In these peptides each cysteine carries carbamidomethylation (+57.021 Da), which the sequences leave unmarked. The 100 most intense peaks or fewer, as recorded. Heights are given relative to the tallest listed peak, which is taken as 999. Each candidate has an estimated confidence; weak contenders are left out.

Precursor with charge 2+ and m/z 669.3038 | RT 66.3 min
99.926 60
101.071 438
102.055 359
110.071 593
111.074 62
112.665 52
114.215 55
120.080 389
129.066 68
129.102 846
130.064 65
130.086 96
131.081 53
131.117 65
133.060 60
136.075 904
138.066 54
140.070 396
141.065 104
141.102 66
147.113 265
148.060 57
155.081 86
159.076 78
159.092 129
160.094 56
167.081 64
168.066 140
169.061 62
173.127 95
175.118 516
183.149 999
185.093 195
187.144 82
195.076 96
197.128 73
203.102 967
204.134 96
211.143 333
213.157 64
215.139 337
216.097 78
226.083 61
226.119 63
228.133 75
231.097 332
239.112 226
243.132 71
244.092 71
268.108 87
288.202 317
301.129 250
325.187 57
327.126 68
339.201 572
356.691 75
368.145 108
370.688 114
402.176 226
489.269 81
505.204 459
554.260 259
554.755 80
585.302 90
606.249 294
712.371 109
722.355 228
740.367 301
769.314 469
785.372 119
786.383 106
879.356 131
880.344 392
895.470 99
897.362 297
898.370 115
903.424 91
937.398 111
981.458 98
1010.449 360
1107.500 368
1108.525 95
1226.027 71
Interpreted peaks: y1 +E = 148.060; y3 +YG = 368.145; y4 +H = 505.204; y5 +T = 606.249; y6 +Y = 769.314; y7 +Q = 897.362; y8 +L = 1010.449; y9 +P = 1107.500; y9(2+) = 554.260; b2 +TE = 231.097; y7-H2O = 879.356; y7-NH3 = 880.344; a2 = 203.102; PLQ internal = 339.201; YTH internal = 402.176; PLQYTH internal = 740.367; immonium Q = 101.071; immonium E = 102.055; immonium H = 110.071; immonium Y = 136.075; immonium H M+1 = 111.074; y7 M+1 = 898.370
Putative peptide: TEPLQYTHYGE
Confidence: very strong, 99%
Elemental formula: C60H84N14O21; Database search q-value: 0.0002; From protein: GTP:AMP phosphotransferase, mitochondrial (MEDL_46075, A0A8S3TQ79); Order not fixed by the main ion series: T1-E2, Y9-G10

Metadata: Organism of origin: Mytilus edulis. Experimental condition: material: digestive gland mitochondria; extract: phosphoprotein enrichment; treatment: normoxic control. The peptides result from digestion with trypsin. Instrument: Q Exactive.